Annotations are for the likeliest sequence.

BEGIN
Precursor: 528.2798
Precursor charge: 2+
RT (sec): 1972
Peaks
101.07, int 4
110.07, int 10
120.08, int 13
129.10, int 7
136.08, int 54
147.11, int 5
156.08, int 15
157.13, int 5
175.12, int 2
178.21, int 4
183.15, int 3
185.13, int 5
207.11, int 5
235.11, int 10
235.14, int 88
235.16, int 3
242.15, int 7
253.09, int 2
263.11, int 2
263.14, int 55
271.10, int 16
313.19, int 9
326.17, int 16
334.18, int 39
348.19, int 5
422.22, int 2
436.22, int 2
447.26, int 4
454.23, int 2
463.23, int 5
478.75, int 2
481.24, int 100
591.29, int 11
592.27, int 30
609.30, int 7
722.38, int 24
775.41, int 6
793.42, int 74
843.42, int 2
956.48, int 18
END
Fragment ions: 156.08 -> y1+, 271.10 -> y2+, 481.24 -> y4+, 609.30 -> y5+, 722.38 -> y6+, 793.42 -> y7+, 956.48 -> y8+, 478.75 -> y8++, 263.14 -> b2+, 334.18 -> b3+, 447.26 -> b4+, 253.09 -> y2-H2O+, 463.23 -> y4-H2O+, 591.29 -> y5-H2O+, 592.27 -> y5-NH3+, 775.41 -> y7-H2O+, 235.14 -> a2+, 157.13 -> AL-CO internal, 185.13 -> AL internal, 207.11 -> YA-CO internal, 235.11 -> YA internal, 242.15 -> LQ internal, 313.19 -> ALQ internal, 326.17 -> PLD internal, 348.19 -> YAL internal, 454.23 -> QPLD internal, 101.07 -> immonium Q, 110.07 -> immonium H, 136.08 -> immonium Y
Candidates, best first: {"VYALQPLDH": 0.99}
PTMs: none
Formula: C49H74N12O14
Calculated monoisotopic mass: 1054.5447 Da
Precursor mass error: +0.3 ppm
Share of listed intensity explained: 93%
Cleavages seen: 7 of 8
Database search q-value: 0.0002
Neutral mass: 1054.545 Da
Peptide ends: one end was not made by the enzyme
Stretches of unproven order: P6-L7

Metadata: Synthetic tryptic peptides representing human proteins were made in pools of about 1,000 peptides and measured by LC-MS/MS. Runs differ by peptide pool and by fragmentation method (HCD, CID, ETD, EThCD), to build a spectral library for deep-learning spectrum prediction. Sample conditions: run type: standard; material: synthetic tryptic peptide pool. These are HCD spectra acquired on Orbitrap Fusion ETD. These are synthetic peptides, not a digest.